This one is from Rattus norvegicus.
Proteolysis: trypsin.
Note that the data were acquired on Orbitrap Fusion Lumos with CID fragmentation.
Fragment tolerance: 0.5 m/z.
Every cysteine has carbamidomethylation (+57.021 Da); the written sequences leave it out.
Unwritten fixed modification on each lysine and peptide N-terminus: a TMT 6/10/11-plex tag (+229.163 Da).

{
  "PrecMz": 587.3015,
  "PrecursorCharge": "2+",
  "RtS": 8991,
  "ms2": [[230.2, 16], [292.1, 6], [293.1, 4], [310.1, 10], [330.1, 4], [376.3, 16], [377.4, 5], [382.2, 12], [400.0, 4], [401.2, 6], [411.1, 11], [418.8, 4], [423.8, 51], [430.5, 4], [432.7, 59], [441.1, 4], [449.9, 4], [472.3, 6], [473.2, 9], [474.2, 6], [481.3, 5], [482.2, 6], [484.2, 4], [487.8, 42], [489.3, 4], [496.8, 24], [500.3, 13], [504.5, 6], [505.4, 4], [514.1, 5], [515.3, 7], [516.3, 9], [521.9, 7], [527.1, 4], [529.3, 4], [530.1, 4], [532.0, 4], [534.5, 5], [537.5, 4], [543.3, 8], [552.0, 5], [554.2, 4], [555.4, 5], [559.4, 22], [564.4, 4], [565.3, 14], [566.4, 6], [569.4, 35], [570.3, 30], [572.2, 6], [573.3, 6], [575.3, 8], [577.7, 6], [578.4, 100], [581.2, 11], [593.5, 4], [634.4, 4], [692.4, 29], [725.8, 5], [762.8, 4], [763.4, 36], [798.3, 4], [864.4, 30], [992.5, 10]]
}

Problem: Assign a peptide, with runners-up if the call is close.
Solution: FSEVATQY, almost certain, 99%

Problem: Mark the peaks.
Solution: 292.1 (y_2-H2O); 310.1 (y_2); 411.1 (y_3); 482.2 (y_4); 565.3 (a_3); 575.3 (b_3-H2O); 578.4 (p-H2O++); 581.2 (y_5); 692.4 (b_4); 763.4 (b_5); 864.4 (b_6); 992.5 (b_7)